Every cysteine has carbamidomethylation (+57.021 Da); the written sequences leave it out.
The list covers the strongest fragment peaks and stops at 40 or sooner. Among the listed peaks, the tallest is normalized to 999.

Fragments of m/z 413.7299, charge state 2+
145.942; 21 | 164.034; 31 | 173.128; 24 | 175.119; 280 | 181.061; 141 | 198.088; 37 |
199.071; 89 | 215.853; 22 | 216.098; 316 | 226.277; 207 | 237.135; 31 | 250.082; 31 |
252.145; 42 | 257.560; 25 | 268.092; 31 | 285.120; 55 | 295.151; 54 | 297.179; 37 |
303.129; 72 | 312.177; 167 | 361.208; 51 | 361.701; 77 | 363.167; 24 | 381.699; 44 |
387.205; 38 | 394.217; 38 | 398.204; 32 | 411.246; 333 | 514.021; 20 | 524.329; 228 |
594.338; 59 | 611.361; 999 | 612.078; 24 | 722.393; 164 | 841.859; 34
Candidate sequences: {"SQSVLHR": "tentative", "QSSVLHR": "speculative", "QSSLVHR": "speculative"}
Neutral mass: 825.445 Da
Ions assigned under the best match: 175.119 y1 | 312.177 y2 | 524.329 y4 | 611.361 y5 | 216.098 b2 | 303.129 b3 | 295.151 y2-17 | 594.338 y5-17 | 297.179 y5-18^2 | 722.393 y6-17 | 361.208 y6-18^2 | 361.701 y6-17^2 | 198.088 b2-18 | 199.071 b2-17 | 285.120 b3-18

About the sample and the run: The study's record names Synechocystis sp. PCC 6803 and Chlamydomonas reinhardtii. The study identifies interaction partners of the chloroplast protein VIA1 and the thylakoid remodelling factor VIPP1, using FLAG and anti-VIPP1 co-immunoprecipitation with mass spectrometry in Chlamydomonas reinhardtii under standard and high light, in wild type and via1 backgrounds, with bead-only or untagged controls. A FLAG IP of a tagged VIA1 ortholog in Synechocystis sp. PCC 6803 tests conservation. Sample conditions: extract: co-immunoprecipitation eluate, in-gel trypsin digest. Digestion: trypsin. The experiment used HCD for fragmentation.